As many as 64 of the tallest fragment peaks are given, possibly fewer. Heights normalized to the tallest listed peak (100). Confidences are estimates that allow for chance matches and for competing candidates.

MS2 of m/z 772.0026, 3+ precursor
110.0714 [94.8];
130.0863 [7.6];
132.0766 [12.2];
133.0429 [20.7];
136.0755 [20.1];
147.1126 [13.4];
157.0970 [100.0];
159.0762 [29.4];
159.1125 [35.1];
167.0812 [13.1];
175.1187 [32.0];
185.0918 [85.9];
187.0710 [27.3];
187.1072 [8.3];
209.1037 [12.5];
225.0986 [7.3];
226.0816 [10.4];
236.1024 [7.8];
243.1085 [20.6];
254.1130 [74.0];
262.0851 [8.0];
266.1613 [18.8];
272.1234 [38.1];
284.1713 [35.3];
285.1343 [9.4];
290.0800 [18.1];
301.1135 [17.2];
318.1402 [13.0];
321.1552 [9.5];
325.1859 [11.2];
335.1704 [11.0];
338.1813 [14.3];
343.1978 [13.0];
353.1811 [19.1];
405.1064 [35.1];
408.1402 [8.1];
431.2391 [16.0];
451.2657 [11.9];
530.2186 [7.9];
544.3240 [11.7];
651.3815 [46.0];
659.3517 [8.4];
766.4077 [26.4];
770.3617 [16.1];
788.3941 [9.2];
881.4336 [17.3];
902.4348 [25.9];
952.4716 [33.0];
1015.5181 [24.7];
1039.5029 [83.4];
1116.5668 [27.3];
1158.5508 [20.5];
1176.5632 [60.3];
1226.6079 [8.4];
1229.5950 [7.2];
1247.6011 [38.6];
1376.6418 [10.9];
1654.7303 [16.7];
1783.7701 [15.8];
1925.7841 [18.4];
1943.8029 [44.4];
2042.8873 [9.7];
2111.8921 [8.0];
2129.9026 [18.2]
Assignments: nothing assigned
Proposed peptide: no confident match
Observed mass: 2312.986 Da

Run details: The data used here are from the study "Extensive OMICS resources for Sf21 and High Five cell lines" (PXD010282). The study's record names Spodoptera frugiperda and Trichoplusia ni. Recorded for this sample: strain: Sf21; material: cells; extract: tryptic peptides, high pH reversed-phase prefractionated; method: MaxQuant Andromeda peak list, HCD FTMS. Proteolysis: trypsin. The software merged each recognised isotope cluster into one peak at charge 1.